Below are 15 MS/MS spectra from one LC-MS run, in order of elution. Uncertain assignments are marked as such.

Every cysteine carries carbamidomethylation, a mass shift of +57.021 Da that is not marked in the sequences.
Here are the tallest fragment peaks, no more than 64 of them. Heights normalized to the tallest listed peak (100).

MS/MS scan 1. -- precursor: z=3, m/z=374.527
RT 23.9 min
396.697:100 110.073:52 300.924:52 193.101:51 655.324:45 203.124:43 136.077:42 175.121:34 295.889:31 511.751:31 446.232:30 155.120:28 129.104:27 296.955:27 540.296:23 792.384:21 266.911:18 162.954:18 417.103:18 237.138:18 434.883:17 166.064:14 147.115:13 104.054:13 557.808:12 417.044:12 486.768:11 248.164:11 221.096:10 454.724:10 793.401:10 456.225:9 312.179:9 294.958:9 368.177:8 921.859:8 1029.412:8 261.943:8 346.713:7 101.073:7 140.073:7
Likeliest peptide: VMVHDEVHR, probability 0.99
Mods: none; Calculated monoisotopic mass: 1120.5448 Da; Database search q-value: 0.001; Stretches of unproven order: E6-V7
Matched peaks:
175.12 y1
312.18 y2
540.30 y4
655.32 y5
792.38 y6
396.70 y6++
446.23 y7++
511.75 y8++
203.12 a2
237.14 internal VH
368.18 internal MVH
104.05 immonium M
110.07 immonium H

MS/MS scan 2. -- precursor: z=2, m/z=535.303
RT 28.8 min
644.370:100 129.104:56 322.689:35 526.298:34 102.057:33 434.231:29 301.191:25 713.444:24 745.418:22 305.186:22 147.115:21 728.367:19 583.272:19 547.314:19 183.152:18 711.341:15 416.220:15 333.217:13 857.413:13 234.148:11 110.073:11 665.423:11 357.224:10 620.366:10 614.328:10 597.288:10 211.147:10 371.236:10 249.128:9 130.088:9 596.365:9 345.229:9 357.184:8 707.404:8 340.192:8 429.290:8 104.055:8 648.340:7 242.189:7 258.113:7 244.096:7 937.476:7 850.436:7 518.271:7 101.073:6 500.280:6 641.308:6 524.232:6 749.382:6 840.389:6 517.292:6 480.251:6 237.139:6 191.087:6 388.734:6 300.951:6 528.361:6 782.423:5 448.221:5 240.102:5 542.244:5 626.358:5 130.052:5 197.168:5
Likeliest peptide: EFQHVKPGK, probability 0.75; alternatively something unlisted, probability 0.25
Matched peaks:
147.12 y1
301.19 y3
429.29 y4
528.36 y5
665.42 y6
333.22 y6++
542.24 b4
641.31 b5
129.10 y1-H2O
130.09 y1-NH3
388.73 y7-NH3++
524.23 b4-H2O
102.06 a1
249.13 a2
526.30 prec-H2O++
101.07 immonium Q
110.07 immonium H

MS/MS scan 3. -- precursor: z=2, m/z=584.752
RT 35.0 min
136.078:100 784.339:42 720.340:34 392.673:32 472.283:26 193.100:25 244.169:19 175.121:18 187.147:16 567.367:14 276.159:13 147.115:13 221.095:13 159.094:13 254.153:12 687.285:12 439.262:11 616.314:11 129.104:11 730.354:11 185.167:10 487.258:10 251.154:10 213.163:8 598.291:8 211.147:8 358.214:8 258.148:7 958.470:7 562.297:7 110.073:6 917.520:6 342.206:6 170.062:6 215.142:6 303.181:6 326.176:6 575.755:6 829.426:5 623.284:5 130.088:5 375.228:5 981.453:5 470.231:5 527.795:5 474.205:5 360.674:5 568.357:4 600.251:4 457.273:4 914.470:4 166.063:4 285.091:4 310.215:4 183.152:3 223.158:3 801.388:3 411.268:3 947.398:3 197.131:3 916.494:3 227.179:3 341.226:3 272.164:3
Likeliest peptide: GYYPSYM[+15.9949]DR as its M+1 isotope, probability 0.99
Mods: oxidation on M7; Calculated monoisotopic mass: 1166.4703 Da; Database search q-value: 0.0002; Stretches of unproven order: G1-Y2, Y6-D8
Matched peaks:
175.12 y1
600.25 y4
687.29 y5
784.34 y6
392.67 y6++
947.40 y7
474.21 y7++
221.10 b2
623.28 y5-CH4SO
720.34 y6-CH4SO
360.67 y6-CH4SO++
193.10 a2
136.08 immonium Y

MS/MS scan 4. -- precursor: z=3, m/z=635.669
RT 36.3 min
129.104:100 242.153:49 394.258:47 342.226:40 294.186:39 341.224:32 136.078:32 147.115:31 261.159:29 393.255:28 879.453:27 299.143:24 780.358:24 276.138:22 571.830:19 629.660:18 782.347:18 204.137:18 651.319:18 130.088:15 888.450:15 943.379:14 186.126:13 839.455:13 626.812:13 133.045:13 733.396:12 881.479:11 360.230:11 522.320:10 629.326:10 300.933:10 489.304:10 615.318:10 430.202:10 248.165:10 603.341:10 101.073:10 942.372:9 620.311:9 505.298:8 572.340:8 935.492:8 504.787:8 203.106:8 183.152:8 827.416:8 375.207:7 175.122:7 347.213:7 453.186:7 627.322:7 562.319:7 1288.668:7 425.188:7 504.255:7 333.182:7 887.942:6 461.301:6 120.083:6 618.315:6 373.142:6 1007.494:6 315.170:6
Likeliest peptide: KGEDGKPLAQVEFGNEGK as its M+2 isotope, probability 0.99
Mods: none; Calculated monoisotopic mass: 1901.9483 Da; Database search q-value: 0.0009; Stretches of unproven order: G5-K6, P7-A9, Q10-V11, G14-N15
Matched peaks:
147.12 y1
204.14 y2
333.18 y3
504.26 y5
651.32 y6
780.36 y7
1007.49 y9
1288.67 y12
887.94 y17++
186.13 b2
315.17 b3
430.20 b4
615.32 b6
562.32 b11++
129.10 y1-H2O
130.09 y1-NH3
629.33 prec-NH3+++
101.07 immonium Q
120.08 immonium F
629.66 prec-NH3+++ isotope
888.45 y17++ isotope

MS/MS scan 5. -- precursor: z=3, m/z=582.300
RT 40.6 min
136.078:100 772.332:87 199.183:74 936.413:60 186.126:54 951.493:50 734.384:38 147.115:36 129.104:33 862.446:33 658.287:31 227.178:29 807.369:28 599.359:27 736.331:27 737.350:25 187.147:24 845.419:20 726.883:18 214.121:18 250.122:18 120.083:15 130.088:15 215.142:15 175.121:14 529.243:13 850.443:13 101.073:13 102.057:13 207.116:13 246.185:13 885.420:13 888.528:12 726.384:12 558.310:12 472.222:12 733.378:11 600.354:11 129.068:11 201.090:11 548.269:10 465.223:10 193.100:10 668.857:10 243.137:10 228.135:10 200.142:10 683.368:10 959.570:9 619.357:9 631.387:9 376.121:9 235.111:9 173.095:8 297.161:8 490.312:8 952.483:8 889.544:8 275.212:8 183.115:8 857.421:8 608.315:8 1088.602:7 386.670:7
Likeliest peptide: AGYSFEEASAVEQVKK as its M+2 isotope, probability 0.95
Mods: none; Calculated monoisotopic mass: 1741.8523 Da; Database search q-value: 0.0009; Stretches of unproven order: A1-G2, S4-E6, S9-V11, E12-V14
Matched peaks:
147.12 y1
275.21 y2
631.39 y5
888.53 y8
959.57 y9
1088.60 y10
726.38 y13++
129.07 b2
129.10 y1-H2O
130.09 y1-NH3
101.07 a2
102.06 immonium E
120.08 immonium F
136.08 immonium Y
726.88 y13++ isotope

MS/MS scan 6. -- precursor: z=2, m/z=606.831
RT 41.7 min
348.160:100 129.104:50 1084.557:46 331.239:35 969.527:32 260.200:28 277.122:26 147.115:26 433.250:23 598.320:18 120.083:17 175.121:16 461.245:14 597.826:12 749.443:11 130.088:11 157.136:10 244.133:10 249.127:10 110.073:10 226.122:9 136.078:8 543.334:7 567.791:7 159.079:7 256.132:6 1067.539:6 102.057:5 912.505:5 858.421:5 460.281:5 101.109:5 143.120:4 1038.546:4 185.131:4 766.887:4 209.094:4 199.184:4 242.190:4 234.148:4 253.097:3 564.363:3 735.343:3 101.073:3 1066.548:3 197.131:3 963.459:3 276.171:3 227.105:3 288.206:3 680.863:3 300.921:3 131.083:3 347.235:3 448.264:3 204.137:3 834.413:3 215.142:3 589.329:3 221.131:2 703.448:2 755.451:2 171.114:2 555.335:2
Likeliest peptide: KN[+0.9840]GYGQYLLR, probability 0.99
Mods: deamidation on N2; Calculated monoisotopic mass: 1211.6299 Da; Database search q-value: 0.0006; Stretches of unproven order: G5-Q6, Y7-L8
Matched peaks:
175.12 y1
288.21 y2
564.36 y4
749.44 y6
912.51 y7
969.53 y8
1084.56 y9
244.13 b2
1038.55 b9
1067.54 y9-NH3
226.12 b2-H2O
227.11 b2-NH3
101.11 a1
597.83 prec-H2O++
598.32 prec-NH3++
101.07 immonium Q
136.08 immonium Y

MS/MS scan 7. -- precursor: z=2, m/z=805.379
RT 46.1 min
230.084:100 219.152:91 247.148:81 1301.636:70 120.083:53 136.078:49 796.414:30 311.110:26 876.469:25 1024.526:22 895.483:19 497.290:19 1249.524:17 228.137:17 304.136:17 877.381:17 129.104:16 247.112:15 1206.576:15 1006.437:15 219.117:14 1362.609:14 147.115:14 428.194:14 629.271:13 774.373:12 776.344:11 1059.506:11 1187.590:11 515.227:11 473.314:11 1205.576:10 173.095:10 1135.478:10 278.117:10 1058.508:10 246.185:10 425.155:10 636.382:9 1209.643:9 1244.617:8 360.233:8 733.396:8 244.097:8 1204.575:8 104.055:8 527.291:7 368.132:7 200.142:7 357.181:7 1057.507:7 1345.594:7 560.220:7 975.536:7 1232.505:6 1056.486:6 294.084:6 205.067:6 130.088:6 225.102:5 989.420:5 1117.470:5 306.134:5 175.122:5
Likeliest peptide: FVLNEETFNSHSNA as its M+1 isotope, probability 0.99
Mods: none; Calculated monoisotopic mass: 1607.7216 Da; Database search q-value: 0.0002; Stretches of unproven order: F1-V2, E6-T7, H11-A14
Matched peaks:
428.19 y4
515.23 y5
629.27 y6
776.34 y7
1006.44 y9
1135.48 y10
1249.52 y11
1362.61 y12
247.15 b2
360.23 b3
1117.47 y10-H2O
1232.51 y11-NH3
1345.59 y12-NH3
219.15 a2
357.18 internal LNE
120.08 immonium F

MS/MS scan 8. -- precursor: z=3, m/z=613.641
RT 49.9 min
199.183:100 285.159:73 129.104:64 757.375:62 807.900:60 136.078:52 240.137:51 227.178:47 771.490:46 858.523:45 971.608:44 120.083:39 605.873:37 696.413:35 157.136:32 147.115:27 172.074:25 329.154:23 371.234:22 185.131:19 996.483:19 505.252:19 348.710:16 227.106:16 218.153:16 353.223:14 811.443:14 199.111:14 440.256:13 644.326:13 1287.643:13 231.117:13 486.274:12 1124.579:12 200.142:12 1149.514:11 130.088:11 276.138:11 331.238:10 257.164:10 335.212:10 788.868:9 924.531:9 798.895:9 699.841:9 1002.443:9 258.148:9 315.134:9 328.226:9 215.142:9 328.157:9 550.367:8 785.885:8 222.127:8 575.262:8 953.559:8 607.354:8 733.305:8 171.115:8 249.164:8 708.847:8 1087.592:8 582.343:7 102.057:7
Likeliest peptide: QFSDCIYLDPITHTK as its M+1 isotope, probability 0.98
Mods: only the fixed ones; Calculated monoisotopic mass: 1836.8716 Da; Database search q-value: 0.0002; Stretches of unproven order: Q1-F2, S3-I6, P10-I11, T12-T14
Matched peaks:
147.12 y1
486.27 y4
696.41 y6
348.71 y6++
811.44 y7
924.53 y8
1087.59 y9
276.14 b2
129.10 y1-H2O
130.09 y1-NH3
733.31 b6-H2O
120.08 immonium F
136.08 immonium Y

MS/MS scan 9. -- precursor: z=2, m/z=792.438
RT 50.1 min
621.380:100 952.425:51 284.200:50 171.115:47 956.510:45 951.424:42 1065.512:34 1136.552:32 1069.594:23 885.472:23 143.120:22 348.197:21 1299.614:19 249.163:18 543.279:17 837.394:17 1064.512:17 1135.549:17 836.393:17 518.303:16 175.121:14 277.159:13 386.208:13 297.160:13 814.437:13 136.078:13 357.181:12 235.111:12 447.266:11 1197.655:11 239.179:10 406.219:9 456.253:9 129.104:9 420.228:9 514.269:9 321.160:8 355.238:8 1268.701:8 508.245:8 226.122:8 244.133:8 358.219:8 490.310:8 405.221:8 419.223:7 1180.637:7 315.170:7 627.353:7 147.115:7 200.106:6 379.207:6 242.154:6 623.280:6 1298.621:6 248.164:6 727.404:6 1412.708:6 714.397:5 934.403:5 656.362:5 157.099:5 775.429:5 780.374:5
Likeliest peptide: GVSAAQIAASAIHQMK as its M+1 isotope, probability 0.99
Mods: none; Calculated monoisotopic mass: 1581.8297 Da; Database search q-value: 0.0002; Stretches of unproven order: G1-V2, Q14-M15
Matched peaks:
147.12 y1
406.22 y3
543.28 y4
656.36 y5
727.40 y6
814.44 y7
885.47 y8
956.51 y9
1069.59 y10
1197.66 y11
1268.70 y12
157.10 b2
244.13 b3
315.17 b4
386.21 b5
514.27 b6
627.35 b7
1180.64 y11-NH3
226.12 b3-H2O
297.16 b4-H2O
129.10 a2

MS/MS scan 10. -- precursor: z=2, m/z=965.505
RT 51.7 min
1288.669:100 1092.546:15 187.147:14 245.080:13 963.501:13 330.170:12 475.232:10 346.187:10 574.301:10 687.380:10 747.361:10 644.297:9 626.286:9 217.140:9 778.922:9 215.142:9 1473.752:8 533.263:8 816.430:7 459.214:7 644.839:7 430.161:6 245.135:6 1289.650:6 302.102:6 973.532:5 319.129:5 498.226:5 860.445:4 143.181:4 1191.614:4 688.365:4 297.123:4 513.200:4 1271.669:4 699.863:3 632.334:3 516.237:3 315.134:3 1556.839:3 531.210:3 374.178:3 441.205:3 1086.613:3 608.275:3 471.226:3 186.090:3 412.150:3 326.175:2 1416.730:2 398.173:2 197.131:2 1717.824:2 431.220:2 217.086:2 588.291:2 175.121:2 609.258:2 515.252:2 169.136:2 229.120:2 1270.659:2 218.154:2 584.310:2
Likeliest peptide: MIEPTSGQILIN[+0.9840]GEDIAK, probability 0.90
Mods: deamidation on N12; Calculated monoisotopic mass: 1928.9765 Da; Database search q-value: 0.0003; Stretches of unproven order: M1-I2, P4-Q8, G13-I16, A17-K18
Matched peaks:
218.15 y2
632.33 y6
747.36 y7
860.45 y8
973.53 y9
1086.61 y10
1556.84 y15
778.92 y15++
245.14 b2
374.18 b3
217.14 a2
346.19 a3

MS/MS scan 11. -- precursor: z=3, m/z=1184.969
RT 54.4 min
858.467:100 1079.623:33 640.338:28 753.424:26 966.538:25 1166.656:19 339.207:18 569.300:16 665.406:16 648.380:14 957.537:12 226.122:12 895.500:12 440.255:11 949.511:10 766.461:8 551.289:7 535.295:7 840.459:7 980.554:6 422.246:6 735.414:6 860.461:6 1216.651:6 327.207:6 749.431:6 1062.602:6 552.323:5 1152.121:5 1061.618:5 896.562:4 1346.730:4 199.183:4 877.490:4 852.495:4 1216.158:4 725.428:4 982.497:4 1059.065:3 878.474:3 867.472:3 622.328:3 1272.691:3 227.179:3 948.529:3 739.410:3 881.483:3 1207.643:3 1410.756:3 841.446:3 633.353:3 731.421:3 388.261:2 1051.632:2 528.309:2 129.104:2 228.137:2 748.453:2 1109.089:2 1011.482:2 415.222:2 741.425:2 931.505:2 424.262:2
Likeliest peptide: ILSSTTEQFIQSVNNNYQQTTEKPQIAVAAVK as its M+2 isotope, probability 0.55; alternatively something unlisted, probability 0.45
Matched peaks:
388.26 y4
896.56 y9
1059.07 y19++
1152.12 y21++
1216.16 y22++
1272.69 y23++
227.18 b2
129.10 y1-H2O
1207.64 y22-NH3++
199.18 a2
1216.65 y22++ isotope

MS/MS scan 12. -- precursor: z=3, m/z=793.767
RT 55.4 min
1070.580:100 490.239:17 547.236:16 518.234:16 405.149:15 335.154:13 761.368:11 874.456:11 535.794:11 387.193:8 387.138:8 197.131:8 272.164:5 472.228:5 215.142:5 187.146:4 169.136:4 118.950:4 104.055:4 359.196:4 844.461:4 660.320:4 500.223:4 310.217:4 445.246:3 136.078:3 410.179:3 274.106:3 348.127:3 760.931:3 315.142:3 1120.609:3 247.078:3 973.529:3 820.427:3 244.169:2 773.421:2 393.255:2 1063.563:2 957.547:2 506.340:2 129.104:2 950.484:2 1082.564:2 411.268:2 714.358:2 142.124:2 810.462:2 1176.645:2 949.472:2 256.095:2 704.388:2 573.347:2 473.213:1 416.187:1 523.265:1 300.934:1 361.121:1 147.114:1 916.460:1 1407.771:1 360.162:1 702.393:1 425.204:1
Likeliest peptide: LTSNDDLVLSSIYIAAEKPSNK as its M+1 isotope, probability 0.90
Mods: none; Calculated monoisotopic mass: 2377.2377 Da; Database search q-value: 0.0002; Stretches of unproven order: L1-T2, S3-L7, S10-I12, P19-N21
Matched peaks:
147.11 y1
445.25 y4
573.35 y5
702.39 y6
773.42 y7
844.46 y8
957.55 y9
1120.61 y10
1407.77 y13
704.39 y13++
760.93 y14++
810.46 y15++
1082.56 y20++
215.14 b2
129.10 y1-H2O
973.53 y18-NH3++
197.13 b2-H2O
187.15 a2
136.08 immonium Y

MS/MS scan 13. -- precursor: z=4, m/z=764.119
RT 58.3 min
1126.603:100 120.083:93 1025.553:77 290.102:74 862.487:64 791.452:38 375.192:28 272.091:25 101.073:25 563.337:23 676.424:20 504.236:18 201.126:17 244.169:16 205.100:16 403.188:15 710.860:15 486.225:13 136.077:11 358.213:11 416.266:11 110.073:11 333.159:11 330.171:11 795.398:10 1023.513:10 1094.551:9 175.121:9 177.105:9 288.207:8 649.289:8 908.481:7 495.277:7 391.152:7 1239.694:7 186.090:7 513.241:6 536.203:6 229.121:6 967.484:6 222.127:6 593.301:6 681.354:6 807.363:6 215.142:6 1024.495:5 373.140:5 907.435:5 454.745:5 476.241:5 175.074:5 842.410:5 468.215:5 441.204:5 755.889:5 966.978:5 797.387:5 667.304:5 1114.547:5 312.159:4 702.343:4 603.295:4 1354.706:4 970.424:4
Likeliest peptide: FGQTDLYYMHLFDPTQADLNWHNPK as its M+2 isotope, probability 0.99
Mods: none; Calculated monoisotopic mass: 3050.4021 Da; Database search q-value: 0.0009; Stretches of unproven order: F1-G2, T4-L6, Y7-M9, H10-D13, P14-Q16, P24-K25
Matched peaks:
244.17 y2
358.21 y3
495.28 y4
681.35 y5
795.40 y6
908.48 y7
454.75 y7++
1023.51 y8
1094.55 y9
710.86 y12++
966.98 y16++
797.39 y19+++
205.10 b2
333.16 b3
603.30 y10-NH3++
702.34 y12-NH3++
177.11 a2
312.16 internal TDL-H2O
330.17 internal TDL
101.07 immonium Q
110.07 immonium H
120.08 immonium F
136.08 immonium Y
967.48 y16++ isotope

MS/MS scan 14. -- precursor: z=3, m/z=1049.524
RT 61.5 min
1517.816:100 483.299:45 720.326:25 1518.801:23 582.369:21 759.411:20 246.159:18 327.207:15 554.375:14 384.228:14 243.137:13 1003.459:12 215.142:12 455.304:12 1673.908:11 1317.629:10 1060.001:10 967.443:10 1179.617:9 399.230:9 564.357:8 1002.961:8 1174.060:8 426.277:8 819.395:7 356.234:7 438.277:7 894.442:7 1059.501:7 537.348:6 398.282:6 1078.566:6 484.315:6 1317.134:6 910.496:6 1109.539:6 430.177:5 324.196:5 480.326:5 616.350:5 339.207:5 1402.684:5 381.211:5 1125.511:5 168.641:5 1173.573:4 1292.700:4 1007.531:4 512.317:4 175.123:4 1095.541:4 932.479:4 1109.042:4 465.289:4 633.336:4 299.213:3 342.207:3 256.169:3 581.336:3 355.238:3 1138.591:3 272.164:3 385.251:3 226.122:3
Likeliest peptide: ELVGISSLEVLAGNCQGANHYIVPMMDAR as its M+2 isotope, probability 0.35; alternatively ELVGISSLEVLAGNCQGAN[+0.9840]HYIVPMMDAR as its M+1 isotope, probability 0.25; alternatively ELVGISSLEVLAGN[+0.9840]CQGANHYIVPMMDAR as its M+1 isotope, probability 0.20; alternatively ELVGISSLEVLAGNCQ[+0.9840]GANHYIVPMMDAR as its M+1 isotope, probability 0.05
Matched peaks (first sequence):
175.12 y1
246.16 y2
720.33 y6
819.40 y7
932.48 y8
1095.54 y9
967.44 y17++
1002.96 y18++
1059.50 y19++
1109.04 y20++
1317.13 y24++
243.14 b2
342.21 b3
399.23 b4
512.32 b5
324.20 b3-H2O
581.34 b6-H2O
910.50 b9-H2O
215.14 a2
1003.46 y18++ isotope
1060.00 y19++ isotope
1109.54 y20++ isotope
1317.63 y24++ isotope

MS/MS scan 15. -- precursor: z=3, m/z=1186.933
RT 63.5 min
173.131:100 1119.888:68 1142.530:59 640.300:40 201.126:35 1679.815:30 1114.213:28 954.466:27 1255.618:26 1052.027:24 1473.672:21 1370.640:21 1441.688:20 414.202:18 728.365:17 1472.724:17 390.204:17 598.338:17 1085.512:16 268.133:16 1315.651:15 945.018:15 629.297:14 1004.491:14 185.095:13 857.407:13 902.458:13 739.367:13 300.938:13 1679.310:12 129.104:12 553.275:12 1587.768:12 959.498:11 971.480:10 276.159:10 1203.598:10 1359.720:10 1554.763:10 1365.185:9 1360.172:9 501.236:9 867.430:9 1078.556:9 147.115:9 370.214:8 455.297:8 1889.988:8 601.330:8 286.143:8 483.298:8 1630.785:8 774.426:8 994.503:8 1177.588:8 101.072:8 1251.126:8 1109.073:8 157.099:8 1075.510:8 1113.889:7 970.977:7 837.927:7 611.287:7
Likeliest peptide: TVPSTQSQVEFAQTLKEELADLGMSQVSYNEK as its M+1 isotope, probability 0.95; alternatively TVPSTQ[+0.9840]SQVEFAQTLKEELADLGMSQVSYNEK, probability 0.05
Mods: none; Calculated monoisotopic mass: 3556.7243 Da; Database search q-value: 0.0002; Stretches of unproven order: T1-V2, S4-Q6, S7-Q8, A12-L15, K16-E18
Matched peaks (first sequence):
147.12 y1
276.16 y2
390.20 y3
553.28 y4
640.30 y5
739.37 y6
867.43 y7
954.47 y8
1085.51 y9
1142.53 y10
1255.62 y11
1370.64 y12
1441.69 y13
1554.76 y14
970.98 y17++
1177.59 y21++
1251.13 y22++
1315.65 y23++
1365.19 y24++
1472.72 y26++
1630.79 y29++
1679.31 y30++
1119.89 y30+++
201.13 b2
129.10 y1-H2O
268.13 y4-H2O++
173.13 a2
157.10 internal PS-CO
185.10 internal PS
286.14 internal PST
414.20 internal PSTQ
501.24 internal PSTQS
629.30 internal PSTQSQ
101.07 immonium Q
971.48 y17++ isotope
1679.82 y30++ isotope

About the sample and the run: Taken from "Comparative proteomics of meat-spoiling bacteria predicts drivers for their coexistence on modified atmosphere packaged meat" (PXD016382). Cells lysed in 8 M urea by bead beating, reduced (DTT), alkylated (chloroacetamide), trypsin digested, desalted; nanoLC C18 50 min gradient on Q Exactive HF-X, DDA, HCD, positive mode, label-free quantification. Recorded for this sample: material: bacterial cells; medium: meat simulation medium; time: exponential growth phase. The proteins were cleaved with trypsin. Spectra from Q Exactive HF-X, fragmentation method HCD.